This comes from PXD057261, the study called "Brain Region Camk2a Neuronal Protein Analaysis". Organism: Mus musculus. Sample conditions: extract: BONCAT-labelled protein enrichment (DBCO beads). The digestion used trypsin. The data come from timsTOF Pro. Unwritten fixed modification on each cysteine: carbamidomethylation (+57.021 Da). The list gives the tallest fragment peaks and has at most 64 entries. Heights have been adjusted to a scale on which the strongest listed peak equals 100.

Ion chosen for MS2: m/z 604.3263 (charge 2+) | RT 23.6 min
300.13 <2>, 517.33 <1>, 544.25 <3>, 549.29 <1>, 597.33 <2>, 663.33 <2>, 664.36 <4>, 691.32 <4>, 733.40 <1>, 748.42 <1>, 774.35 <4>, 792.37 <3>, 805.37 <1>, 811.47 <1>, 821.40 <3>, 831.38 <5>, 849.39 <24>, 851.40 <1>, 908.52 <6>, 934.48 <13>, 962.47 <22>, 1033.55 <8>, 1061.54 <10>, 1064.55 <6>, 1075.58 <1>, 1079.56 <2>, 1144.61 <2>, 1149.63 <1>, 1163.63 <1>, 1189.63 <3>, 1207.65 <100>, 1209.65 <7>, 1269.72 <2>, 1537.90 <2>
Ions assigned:
  300.13 b2
  517.33 y5
  544.25 b4
  691.32 b5
  774.35 b6-H2O
  792.37 b6
  811.47 y7
  831.38 b7-H2O
  849.39 b7
  908.52 y8
  934.48 a8
  962.47 b8
  1033.55 a9
  1061.54 b9
  1207.65 parent
Ranking:
- [+27.9949]-DRPFFTGLVK (leaning)
Observed mass: 1206.638 Da